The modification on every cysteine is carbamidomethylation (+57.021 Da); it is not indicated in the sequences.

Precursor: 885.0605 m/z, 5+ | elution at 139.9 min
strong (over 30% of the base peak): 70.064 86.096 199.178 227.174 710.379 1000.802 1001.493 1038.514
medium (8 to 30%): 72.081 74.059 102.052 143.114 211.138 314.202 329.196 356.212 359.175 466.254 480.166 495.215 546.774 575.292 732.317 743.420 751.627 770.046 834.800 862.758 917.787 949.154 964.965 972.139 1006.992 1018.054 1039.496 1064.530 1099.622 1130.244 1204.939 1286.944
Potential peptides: {"LLEPIKEQFPIISYADFYQLAGVVAVEVTGGPEVPFHPGR + a potassium ion in place of a proton (+37.956 Da) (site open)": "40%"}
Observed mass: 4420.266 Da
Fragment annotation:
ion	m/z
a2	199.178
imm. L/I	86.096
b2	227.174
y28+++	1000.802
imm. P	70.064
y29+++	1038.514
y6	710.379
y3	329.196
imm. T	74.059
y20++	1006.992
y11++	575.292
imm. V	72.081
b3	356.212
y10++	546.774
y4	466.254

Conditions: Organism of origin: Morus alba. Sample details: material: suspension culture cells; extract: total protein, phenol extraction, tryptic digest. Proteolysis was carried out with trypsin. Acquired on 6550 iFunnel Q-TOF LC/MS with CID.